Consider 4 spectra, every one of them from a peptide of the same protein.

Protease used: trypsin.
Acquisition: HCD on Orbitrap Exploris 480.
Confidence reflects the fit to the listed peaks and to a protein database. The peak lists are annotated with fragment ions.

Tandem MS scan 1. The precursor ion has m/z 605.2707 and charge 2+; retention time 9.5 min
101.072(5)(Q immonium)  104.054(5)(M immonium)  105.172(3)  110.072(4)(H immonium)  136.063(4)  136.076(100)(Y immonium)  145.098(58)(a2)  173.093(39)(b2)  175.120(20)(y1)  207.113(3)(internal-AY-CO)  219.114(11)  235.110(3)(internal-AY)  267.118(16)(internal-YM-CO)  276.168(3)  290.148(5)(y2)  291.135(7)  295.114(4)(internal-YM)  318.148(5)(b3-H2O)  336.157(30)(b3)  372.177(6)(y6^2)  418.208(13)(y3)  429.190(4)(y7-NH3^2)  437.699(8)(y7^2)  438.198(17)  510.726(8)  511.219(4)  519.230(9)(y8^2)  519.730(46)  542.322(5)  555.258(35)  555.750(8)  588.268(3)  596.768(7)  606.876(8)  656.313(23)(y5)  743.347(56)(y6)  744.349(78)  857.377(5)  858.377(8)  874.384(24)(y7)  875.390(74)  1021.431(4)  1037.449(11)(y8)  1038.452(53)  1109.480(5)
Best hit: TAYMSTHQDR [confident]

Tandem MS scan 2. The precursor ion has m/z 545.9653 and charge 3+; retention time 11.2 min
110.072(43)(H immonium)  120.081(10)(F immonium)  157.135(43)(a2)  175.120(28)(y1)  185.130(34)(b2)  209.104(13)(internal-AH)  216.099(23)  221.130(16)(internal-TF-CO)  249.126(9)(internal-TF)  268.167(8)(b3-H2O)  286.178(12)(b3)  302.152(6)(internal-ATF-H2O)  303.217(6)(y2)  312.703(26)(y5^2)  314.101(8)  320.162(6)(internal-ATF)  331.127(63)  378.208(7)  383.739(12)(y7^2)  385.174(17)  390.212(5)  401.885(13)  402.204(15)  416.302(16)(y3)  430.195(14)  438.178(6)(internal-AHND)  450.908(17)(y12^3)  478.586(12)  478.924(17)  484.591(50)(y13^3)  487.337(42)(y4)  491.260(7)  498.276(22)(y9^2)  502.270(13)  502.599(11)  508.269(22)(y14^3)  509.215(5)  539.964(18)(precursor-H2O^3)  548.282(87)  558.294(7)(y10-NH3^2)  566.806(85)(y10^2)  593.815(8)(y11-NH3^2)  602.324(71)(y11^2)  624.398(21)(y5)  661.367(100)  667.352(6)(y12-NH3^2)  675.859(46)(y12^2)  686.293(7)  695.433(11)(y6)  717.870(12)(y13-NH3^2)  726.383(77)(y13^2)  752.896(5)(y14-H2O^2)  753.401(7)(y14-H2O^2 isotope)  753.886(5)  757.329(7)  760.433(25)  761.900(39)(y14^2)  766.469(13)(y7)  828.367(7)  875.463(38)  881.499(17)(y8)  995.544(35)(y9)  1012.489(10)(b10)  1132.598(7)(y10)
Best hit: LATFAHNDAAHALKR [confident]
Probably co-isolated: TNDVLGTTNR/2 at m/z 545.78, with b2 216.099 | b3 331.127 | y3 390.212 | b4 430.195 | y4 491.260 | y5 548.282 | y6 661.367 | y7 760.433 | y8 875.463

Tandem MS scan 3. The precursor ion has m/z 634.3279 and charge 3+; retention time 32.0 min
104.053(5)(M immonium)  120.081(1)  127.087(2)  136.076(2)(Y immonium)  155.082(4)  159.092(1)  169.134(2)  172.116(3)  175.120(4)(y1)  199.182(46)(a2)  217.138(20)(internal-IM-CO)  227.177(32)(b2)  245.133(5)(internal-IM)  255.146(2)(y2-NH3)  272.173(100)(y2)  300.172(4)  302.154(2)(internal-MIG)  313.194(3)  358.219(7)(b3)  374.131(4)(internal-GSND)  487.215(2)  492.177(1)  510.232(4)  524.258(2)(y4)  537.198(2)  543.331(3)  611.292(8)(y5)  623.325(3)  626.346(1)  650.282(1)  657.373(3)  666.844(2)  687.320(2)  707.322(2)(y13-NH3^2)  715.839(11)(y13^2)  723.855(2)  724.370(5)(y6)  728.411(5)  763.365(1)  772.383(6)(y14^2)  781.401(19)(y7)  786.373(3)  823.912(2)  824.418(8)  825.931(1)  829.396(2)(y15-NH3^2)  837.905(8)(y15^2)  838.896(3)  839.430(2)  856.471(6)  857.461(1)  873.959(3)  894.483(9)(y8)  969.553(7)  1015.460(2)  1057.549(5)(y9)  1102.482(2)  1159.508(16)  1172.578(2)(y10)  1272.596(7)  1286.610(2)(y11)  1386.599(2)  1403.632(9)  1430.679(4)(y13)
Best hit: LIMIGSNDYLGLSHDPR [confident]
Probably co-isolated: WLLQANPALSR/2 at m/z 634.86, with b2 300.172 | y5 543.331 | y6 657.373 | y7 728.411 | y8 856.471 | y9 969.553

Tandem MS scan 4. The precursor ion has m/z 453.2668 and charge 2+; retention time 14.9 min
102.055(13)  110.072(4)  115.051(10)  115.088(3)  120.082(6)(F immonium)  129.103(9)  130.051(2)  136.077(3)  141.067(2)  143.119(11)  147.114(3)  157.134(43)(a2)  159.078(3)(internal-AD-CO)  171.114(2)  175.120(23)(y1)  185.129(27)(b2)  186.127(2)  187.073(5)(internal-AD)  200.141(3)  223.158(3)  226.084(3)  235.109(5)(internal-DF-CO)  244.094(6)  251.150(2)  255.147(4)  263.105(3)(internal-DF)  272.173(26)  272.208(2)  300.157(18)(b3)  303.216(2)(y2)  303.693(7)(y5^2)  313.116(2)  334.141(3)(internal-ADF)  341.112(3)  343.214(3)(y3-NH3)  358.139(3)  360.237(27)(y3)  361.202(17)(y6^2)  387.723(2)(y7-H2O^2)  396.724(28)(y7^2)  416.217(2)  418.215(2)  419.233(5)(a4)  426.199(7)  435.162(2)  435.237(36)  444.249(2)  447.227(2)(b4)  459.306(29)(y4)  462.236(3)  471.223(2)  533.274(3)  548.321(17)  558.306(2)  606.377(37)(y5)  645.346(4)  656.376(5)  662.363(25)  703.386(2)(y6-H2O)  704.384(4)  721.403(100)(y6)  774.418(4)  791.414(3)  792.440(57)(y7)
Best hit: LADFVGKR [confident]
Probably co-isolated: GGENIYPR/2 at m/z 453.23, with b2 115.051 | b3 244.094 | y2 272.173 | b4 358.139 | y3 435.237 | b5 471.223 | y4 548.321 | y5 662.363 | y6 791.414

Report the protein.
Glycine acetyltransferase (C3Y92_01700, A0A4V0YQE5, Solidesulfovibrio carbinolicus).

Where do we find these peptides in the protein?
LIMIGSNDYLGLSHDPR (44-60), LADFVGKR (96-103), LATFAHNDAAHALKR (150-164), TAYMSTHQDR (371-380).

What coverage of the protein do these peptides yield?
Residue count: 50 covered of 426 total (12%).